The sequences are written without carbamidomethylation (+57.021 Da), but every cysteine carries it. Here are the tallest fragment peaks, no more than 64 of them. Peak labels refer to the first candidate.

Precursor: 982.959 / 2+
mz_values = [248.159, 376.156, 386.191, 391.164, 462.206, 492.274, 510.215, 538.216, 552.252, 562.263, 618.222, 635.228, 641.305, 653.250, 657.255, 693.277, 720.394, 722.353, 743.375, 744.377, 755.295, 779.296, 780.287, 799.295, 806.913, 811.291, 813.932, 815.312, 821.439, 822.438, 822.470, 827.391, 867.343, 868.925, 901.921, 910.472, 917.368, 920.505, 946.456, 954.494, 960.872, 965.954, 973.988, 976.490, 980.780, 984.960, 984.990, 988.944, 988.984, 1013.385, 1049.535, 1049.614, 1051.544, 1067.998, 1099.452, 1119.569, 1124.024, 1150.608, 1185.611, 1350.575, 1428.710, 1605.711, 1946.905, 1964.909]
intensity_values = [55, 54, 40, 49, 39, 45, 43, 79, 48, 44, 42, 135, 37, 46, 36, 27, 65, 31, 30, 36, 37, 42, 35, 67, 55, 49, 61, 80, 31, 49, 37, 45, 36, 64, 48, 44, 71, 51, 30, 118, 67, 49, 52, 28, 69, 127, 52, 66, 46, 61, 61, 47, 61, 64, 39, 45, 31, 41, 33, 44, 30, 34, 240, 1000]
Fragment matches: 248.159 y2, 492.274 y4, 510.215 a5, 538.216 b5, 635.228 b6-NH3, 720.394 y6, 815.312 b7, 821.439 y7, 920.505 y8, 1049.535 y9, 1150.608 y10, 1964.909 precursor
Top hit: TGTDYNYTEVTIDFPTK
Estimated probability: 90%
Mods: none
Monoisotopic mass: 1963.9051 Da
Matched intensity: 38%
Protein's organism: Flavobacterium johnsoniae
Precursor neutral mass: 1963.903 Da
Residues the ladder does not order: T1-Y5, N6-Y7, I12-D13, F14-P15, T16-K17

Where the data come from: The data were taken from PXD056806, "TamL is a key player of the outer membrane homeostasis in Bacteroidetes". Sampled organism(s): Flavobacterium johnsoniae. Sample conditions: medium: CYE medium. Digestion of the proteins employed trypsin. Instrument | timsTOF Pro.